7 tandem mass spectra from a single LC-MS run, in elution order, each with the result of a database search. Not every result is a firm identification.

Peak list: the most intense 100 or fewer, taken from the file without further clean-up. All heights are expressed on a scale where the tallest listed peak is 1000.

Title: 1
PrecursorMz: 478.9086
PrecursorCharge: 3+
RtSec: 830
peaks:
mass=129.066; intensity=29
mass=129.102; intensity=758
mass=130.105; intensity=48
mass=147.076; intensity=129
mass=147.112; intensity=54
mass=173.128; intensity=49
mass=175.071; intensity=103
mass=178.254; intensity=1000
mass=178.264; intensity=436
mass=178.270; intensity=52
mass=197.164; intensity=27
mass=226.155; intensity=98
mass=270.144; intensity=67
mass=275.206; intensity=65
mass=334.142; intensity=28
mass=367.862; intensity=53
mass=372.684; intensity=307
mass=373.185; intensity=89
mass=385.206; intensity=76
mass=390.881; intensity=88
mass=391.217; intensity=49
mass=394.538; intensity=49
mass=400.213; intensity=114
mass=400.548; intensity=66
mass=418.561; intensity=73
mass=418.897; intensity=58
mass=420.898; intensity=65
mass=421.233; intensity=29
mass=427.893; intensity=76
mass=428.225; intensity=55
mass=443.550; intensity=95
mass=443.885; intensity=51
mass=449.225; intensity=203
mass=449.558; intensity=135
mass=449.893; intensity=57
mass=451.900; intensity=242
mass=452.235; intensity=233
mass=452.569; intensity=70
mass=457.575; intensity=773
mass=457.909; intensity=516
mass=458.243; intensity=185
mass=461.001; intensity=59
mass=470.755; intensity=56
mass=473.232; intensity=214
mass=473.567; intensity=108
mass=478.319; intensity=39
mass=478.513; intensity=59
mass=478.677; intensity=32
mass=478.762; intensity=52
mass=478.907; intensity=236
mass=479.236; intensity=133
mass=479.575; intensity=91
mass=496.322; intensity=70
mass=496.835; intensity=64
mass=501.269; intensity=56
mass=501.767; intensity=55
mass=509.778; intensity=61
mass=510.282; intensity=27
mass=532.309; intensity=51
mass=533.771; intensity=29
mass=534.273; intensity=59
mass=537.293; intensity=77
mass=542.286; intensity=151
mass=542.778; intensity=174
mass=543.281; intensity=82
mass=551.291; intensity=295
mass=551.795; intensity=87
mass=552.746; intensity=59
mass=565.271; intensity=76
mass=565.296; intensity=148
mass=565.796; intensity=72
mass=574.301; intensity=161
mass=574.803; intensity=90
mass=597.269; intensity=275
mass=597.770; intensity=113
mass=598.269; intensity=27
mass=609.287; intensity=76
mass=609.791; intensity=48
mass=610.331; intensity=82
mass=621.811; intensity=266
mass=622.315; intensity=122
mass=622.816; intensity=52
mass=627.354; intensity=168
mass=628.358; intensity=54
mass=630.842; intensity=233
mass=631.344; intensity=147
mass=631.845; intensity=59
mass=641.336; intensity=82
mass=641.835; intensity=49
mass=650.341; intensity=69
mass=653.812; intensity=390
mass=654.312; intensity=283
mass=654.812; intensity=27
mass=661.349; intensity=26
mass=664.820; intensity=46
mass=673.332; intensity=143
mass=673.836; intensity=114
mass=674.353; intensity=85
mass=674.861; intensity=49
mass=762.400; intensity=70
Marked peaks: 334.142 [y3] | 597.269 [y12^2] | 653.812 [y13^2] | 627.354 [b6] | 551.291 [b11^2] | 673.332 [b13^2] | 270.144 [y3-64] | 565.271 [y12-64^2] | 621.811 [y13-64^2] | 610.331 [b6-17] | 470.755 [b9-17^2] | 542.286 [b11-18^2] | 542.778 [b11-17^2] | 664.820 [b13-17^2] | 457.575 [parent-64^3] | 473.232 [parent-17^3] | 478.907 [parent^3] | 457.909 [parent-64^3 M+1] | 458.243 [parent-64^3 M+2] | 473.567 [parent-17^3 M+1] | 543.281 [b11-17^2 M+1] | 551.795 [b11^2 M+1] | 597.770 [y12^2 M+1] | 598.269 [y12^2 M+2] | 622.315 [y13-64^2 M+1] | 622.816 [y13-64^2 M+2] | 628.358 [b6 M+1] | 654.312 [y13^2 M+1] | 654.812 [y13^2 M+2] | 673.836 [b13^2 M+1]
Suggested sequence: KLGGRDSRSGSPM[Oxidation]A
Assignment confidence: high
Modifications: oxidation on M13
Share of listed intensity explained: 40%
Bond coverage: 5 of 13

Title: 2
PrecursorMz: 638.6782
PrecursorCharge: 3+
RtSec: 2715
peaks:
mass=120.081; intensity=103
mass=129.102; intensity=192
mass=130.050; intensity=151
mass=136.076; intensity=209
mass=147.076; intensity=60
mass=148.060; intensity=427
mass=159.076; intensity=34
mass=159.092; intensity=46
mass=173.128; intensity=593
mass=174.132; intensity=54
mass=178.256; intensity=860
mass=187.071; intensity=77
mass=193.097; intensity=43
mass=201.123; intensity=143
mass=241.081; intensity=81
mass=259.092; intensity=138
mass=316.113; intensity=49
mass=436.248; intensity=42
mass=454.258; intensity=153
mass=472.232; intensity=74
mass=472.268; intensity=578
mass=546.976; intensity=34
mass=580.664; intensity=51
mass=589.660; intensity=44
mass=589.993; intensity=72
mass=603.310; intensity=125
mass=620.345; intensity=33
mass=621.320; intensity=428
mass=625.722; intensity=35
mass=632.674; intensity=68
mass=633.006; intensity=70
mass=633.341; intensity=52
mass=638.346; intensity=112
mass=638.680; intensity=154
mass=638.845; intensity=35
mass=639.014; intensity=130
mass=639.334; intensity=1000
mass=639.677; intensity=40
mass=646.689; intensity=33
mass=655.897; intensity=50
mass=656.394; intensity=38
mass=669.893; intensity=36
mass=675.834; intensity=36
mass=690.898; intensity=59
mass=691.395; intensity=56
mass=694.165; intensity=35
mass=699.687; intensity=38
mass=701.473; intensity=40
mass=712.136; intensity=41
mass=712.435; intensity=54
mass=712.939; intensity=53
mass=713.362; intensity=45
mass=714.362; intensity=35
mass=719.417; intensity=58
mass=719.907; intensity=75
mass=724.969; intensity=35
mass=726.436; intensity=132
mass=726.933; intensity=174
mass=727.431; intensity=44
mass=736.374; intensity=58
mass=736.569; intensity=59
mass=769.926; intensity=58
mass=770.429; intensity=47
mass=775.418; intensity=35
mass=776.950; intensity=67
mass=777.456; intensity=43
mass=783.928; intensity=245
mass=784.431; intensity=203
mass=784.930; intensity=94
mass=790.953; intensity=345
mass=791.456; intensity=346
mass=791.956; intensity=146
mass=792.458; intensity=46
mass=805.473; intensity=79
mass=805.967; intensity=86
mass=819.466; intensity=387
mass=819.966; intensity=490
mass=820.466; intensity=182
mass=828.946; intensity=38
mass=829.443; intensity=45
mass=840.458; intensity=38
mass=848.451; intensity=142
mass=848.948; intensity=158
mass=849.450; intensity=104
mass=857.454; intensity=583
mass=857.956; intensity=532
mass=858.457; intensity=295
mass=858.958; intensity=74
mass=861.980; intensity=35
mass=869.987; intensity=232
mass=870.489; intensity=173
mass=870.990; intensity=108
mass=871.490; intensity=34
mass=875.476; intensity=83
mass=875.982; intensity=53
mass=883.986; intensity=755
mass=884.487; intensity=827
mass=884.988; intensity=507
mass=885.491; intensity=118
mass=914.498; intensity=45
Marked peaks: 148.060 [y1] | 828.946 [y13^2] | 857.454 [y14^2] | 201.123 [b2] | 669.893 [b11^2] | 726.436 [b12^2] | 790.953 [b13^2] | 819.466 [b14^2] | 883.986 [b15^2] | 130.050 [y1-18] | 259.092 [y2-18] | 316.113 [y3-18] | 848.451 [y14-18^2] | 875.476 [b15-17^2] | 173.128 [a2] | 632.674 [parent-18^3] | 638.680 [parent^3] | 159.092 [immonium W] | 174.132 [a2 M+1] | 633.006 [parent-18^3 M+1] | 633.341 [parent-18^3 M+2] | 639.014 [parent^3 M+1] | 726.933 [b12^2 M+1] | 727.431 [b12^2 M+2] | 791.456 [b13^2 M+1] | 791.956 [b13^2 M+2] | 792.458 [b13^2 M+3] | 819.966 [b14^2 M+1] | 820.466 [b14^2 M+2] | 829.443 [y13^2 M+1] | 848.948 [y14-18^2 M+1] | 849.450 [y14-18^2 M+2] | 857.956 [y14^2 M+1] | 858.457 [y14^2 M+2] | 858.958 [y14^2 M+3] | 875.982 [b15-17^2 M+1] | 884.487 [b15^2 M+1] | 884.988 [b15^2 M+2] | 885.491 [b15^2 M+3]
Suggested sequence: SLGNWRIKRQVLEGEE
Assignment confidence: very high
Modifications: none
Share of listed intensity explained: 55%
Bond coverage: 7 of 15

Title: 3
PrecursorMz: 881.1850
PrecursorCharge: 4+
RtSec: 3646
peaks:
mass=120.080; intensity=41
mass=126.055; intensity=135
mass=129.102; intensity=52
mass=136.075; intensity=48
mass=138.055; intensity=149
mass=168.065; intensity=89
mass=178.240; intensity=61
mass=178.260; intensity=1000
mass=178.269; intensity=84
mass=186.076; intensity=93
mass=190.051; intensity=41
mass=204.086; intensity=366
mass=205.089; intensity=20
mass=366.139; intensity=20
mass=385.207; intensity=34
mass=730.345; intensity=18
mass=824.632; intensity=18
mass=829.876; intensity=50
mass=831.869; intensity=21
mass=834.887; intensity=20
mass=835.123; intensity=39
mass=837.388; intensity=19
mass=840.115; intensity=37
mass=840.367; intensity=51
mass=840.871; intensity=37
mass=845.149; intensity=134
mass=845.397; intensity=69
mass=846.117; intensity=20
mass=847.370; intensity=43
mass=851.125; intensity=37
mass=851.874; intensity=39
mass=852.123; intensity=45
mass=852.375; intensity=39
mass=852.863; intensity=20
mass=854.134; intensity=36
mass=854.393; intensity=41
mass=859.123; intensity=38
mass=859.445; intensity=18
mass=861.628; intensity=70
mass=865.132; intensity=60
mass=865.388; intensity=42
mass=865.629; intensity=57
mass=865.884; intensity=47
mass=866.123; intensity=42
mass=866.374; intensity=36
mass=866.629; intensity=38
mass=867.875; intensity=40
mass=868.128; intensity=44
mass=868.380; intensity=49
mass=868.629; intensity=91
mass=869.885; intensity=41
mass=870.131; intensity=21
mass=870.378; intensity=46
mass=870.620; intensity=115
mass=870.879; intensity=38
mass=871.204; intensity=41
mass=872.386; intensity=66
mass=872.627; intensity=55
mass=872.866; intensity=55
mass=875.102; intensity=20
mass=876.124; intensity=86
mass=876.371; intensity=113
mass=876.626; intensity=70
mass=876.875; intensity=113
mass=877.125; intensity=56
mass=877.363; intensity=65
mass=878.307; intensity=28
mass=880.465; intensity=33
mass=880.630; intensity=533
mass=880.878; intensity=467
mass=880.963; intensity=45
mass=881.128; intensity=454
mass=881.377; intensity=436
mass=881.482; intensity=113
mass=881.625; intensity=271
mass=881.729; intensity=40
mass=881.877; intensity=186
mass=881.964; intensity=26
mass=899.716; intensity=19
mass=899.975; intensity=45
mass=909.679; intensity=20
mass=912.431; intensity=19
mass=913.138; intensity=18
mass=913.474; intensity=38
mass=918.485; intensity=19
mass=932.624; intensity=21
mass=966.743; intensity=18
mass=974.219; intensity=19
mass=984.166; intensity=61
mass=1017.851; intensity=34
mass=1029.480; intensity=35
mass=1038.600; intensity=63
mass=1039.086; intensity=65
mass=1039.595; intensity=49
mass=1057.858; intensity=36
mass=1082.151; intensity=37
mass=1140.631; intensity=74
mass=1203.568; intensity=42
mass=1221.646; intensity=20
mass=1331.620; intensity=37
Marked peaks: no assignments
Suggested sequence: none found

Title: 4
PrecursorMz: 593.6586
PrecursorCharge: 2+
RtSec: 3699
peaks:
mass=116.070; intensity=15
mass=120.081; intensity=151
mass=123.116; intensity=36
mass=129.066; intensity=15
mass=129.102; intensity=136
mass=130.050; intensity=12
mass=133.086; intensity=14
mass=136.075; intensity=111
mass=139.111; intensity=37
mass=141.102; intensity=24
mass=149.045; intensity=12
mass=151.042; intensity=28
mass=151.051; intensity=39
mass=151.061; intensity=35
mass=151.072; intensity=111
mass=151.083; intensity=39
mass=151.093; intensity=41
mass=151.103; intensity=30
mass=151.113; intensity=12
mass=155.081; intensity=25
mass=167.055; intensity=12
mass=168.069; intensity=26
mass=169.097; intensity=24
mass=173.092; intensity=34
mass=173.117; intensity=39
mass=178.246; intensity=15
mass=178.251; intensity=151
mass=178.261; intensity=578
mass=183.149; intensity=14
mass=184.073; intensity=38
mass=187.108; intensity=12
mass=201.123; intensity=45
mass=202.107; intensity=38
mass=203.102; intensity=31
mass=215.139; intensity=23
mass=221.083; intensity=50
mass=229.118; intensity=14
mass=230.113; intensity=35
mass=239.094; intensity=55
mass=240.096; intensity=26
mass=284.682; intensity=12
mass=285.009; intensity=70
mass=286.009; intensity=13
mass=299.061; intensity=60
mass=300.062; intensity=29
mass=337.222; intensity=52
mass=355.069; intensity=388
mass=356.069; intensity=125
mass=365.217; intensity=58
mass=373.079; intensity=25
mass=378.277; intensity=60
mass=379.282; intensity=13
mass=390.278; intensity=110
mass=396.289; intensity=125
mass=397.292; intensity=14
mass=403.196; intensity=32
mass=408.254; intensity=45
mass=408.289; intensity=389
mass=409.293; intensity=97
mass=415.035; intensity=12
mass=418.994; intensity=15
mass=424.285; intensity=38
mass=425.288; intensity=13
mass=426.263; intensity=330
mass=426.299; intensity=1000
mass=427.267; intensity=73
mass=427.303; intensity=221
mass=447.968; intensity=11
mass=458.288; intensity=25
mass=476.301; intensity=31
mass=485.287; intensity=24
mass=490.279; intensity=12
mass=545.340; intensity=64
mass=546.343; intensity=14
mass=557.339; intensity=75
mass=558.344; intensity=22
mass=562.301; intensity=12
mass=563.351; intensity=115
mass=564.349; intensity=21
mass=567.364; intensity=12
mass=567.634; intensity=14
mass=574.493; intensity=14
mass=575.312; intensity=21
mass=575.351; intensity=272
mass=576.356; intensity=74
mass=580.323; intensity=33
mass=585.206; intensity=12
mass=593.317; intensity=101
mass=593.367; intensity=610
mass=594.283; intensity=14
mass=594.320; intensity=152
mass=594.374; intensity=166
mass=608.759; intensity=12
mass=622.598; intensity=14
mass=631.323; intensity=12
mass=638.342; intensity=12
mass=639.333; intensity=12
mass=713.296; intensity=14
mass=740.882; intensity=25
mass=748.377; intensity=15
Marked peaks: no assignments
Suggested sequence: none found

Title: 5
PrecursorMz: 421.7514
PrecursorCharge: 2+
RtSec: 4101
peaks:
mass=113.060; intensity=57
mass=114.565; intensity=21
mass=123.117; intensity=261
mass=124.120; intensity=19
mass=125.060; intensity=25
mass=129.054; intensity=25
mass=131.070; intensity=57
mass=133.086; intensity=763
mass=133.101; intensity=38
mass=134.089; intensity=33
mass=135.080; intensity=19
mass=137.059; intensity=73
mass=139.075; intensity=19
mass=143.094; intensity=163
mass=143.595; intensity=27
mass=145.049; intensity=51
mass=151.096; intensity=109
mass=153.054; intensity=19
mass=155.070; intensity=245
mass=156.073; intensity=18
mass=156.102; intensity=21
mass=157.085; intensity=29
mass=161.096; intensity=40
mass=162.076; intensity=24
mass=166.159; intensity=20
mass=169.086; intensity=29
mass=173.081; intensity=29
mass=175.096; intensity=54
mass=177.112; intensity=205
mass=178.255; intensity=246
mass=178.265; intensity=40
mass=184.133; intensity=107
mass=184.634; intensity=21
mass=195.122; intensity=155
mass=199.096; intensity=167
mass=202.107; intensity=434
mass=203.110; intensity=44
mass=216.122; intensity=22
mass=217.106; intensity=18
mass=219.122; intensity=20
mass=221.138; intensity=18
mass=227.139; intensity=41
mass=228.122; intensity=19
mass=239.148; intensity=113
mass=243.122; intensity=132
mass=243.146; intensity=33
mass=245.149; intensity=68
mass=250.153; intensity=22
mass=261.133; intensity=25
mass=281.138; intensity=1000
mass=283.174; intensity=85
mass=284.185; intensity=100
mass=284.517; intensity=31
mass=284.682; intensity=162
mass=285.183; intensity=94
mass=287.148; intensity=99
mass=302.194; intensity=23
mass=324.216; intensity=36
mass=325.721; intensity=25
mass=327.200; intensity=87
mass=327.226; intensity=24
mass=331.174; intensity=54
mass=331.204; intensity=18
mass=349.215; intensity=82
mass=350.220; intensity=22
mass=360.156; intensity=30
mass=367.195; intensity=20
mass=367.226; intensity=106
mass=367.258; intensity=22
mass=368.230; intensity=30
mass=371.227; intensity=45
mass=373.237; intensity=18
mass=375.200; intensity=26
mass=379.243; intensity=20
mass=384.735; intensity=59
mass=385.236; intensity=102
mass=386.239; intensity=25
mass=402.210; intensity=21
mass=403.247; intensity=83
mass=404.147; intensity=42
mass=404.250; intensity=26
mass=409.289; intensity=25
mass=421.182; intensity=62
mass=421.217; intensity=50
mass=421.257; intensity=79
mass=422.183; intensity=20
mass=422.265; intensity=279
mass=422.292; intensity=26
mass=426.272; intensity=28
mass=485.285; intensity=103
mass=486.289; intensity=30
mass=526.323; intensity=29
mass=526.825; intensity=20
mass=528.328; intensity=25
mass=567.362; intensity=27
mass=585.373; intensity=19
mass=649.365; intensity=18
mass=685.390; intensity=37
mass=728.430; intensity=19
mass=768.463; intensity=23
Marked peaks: no assignments
Suggested sequence: unidentified

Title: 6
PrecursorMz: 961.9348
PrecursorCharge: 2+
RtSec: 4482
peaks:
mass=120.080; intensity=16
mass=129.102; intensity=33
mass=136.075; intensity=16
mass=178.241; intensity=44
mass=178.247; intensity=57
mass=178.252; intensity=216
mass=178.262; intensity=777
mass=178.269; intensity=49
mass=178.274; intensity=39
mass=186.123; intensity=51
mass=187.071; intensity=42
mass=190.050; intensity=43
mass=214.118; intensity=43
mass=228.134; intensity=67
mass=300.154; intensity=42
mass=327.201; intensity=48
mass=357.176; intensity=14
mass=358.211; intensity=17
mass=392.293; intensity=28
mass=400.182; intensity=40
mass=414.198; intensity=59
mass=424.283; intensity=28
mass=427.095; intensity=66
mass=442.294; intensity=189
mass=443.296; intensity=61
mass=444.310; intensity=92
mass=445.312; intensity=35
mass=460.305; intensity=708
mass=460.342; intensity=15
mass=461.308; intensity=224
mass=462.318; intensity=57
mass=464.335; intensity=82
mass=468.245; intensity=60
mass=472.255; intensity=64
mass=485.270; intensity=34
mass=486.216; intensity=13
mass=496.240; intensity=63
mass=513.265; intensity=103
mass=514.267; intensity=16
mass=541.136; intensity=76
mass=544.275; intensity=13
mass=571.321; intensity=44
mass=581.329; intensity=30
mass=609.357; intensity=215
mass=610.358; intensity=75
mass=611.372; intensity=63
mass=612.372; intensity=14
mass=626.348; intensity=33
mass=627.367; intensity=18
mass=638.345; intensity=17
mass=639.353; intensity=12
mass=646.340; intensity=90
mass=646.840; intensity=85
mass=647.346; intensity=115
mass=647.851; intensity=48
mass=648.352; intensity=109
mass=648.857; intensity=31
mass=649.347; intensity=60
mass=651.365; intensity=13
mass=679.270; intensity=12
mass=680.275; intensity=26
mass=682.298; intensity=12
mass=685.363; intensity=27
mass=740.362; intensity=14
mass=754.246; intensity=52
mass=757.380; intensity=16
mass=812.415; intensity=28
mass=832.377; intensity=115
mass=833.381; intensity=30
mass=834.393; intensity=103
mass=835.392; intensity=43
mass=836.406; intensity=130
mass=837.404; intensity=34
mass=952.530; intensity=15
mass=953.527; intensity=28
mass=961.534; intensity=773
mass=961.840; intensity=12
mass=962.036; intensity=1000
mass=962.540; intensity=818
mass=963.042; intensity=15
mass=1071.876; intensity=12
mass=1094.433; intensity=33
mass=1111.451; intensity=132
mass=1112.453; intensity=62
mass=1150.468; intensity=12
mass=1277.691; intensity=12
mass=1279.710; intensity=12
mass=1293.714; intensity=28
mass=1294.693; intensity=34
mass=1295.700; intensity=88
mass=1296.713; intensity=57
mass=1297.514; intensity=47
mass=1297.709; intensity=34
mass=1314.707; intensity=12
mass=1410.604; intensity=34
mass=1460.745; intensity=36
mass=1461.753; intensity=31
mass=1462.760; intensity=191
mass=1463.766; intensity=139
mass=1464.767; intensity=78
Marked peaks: 1111.451 [y9] | 1297.514 [y11] | 1410.604 [y12] | 400.182 [b4] | 513.265 [b5] | 626.348 [b6] | 812.415 [b8] | 1094.433 [y9-17] | 1150.468 [y10-18] | 496.240 [b5-17] | 485.270 [a5] | 120.080 [immonium F] | 514.267 [b5 M+1] | 1112.453 [y9 M+1]
Suggested sequence: EAQALLEGFEGEMDMRP
Assignment confidence: low

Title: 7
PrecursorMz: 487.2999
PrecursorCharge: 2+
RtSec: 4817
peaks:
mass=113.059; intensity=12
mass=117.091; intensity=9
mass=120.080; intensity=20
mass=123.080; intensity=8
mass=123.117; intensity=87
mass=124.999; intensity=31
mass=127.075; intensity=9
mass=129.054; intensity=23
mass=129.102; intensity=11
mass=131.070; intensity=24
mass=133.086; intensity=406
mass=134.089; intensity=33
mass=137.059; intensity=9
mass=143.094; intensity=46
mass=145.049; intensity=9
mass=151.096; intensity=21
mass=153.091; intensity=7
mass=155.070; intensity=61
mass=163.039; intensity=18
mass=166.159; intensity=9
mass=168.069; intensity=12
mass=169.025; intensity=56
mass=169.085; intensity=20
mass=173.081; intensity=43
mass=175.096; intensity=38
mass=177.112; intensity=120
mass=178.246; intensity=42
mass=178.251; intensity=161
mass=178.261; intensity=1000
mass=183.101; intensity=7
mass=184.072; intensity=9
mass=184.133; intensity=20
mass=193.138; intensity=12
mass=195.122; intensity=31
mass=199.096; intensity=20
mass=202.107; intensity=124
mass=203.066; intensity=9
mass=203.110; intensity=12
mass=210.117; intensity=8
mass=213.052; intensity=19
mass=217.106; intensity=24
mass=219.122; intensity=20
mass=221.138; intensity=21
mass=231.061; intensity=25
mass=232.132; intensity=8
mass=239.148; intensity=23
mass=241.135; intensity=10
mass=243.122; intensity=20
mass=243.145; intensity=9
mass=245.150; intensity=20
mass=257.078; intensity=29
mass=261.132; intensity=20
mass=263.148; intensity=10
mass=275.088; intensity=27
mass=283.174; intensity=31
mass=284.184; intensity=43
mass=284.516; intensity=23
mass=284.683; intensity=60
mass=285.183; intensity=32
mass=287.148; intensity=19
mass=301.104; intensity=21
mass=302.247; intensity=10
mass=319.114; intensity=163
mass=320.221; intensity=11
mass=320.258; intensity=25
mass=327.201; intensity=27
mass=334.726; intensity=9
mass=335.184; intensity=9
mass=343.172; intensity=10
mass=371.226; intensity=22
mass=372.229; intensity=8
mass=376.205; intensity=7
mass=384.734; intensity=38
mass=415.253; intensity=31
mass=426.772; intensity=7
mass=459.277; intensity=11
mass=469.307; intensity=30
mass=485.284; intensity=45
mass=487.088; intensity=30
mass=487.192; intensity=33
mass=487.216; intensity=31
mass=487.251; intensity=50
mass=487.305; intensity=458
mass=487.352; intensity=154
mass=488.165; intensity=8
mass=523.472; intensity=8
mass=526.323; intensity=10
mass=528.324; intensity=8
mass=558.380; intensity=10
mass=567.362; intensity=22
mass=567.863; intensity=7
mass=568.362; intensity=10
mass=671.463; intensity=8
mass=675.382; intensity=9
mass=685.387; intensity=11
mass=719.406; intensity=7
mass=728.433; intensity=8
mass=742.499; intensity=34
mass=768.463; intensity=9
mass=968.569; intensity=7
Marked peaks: no assignments
Suggested sequence: unidentified

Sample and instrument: Material from Homo sapiens was analysed. Conditions of this sample: material: brain tumor tissue; clinical group: medulloblastoma; extract: HLA class II immunoprecipitation (Tü39 and L243). Sample preparation did not include digestion with a protease. MS2 spectra: HCD, acquired on Orbitrap Fusion Lumos.